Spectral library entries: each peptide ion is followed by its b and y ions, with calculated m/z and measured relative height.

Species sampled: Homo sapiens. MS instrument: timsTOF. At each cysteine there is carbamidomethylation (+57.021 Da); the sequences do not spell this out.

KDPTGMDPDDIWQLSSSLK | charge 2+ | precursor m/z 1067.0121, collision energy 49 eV
434.261 478 y4
442.230 782 b4
499.251 597 b5
521.293 445 y5
745.319 684 b7
762.436 999 y7
1061.599 152 y9

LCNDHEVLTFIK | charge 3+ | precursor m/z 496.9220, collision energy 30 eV
385.150 813 b6²⁺
407.265 685 y3
493.787 960 y8²⁺
503.192 999 b4
508.313 392 y4
608.322 852 y10²⁺
621.397 225 y5
640.251 108 b5
688.337 598 y11²⁺
720.465 646 y6
769.293 304 b6
849.508 607 y7
868.362 744 b7
986.567 588 y8

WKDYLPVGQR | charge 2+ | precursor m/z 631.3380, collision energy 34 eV
430.208 663 b3
459.267 474 y4
556.320 913 y5
669.404 723 y6
706.356 542 b5
832.468 413 y7
947.495 999 y8
1075.589 431 y9

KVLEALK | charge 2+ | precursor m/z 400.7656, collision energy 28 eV
228.171 311 b2
260.197 210 y2
331.234 391 y3
460.277 322 y4
470.297 290 b4
541.334 221 b5
573.361 746 y5
654.419 416 b6
672.429 999 y6

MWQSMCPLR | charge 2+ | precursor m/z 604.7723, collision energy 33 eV
288.203 139 y2
318.127 208 b2
385.256 486 y3
446.186 139 b3
533.218 343 b4
545.286 131 y4
676.327 536 y5
763.359 883 y6
824.289 89 b6
891.418 999 y7
1077.497 81 y8

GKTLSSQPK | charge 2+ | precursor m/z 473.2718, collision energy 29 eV
244.166 655 y2
400.255 596 b4
546.288 672 y5
574.320 756 b6
659.372 999 y6
702.378 160 b7
760.420 764 y7

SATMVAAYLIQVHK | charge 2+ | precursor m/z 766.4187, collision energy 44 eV
260.124 385 b3
383.240 685 y3
391.165 431 b4
490.233 235 b5
511.299 248 y4
624.383 327 y5
737.467 927 y6
900.530 450 y7
908.455 307 b9
971.567 999 y8
1042.604 607 y9
1141.673 300 y10
1385.725 65 b13

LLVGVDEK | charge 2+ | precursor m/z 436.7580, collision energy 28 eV
227.175 223 b2
276.155 148 y2
383.265 271 b4
391.182 283 y3
490.251 180 y4
547.272 568 y5
646.341 999 y6
759.425 471 y7

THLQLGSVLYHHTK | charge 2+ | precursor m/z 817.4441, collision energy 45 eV
352.198 999 b3
385.219 883 y3
480.257 859 b4
522.278 732 y4
593.341 825 b5
685.342 430 y5
836.462 418 b8
984.526 488 y8
1041.548 813 y9
1154.632 732 y10

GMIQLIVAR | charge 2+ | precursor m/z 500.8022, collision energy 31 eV
246.156 681 y2
345.224 375 y3
458.309 874 y4
571.393 647 y5
699.451 795 y6
812.535 999 y7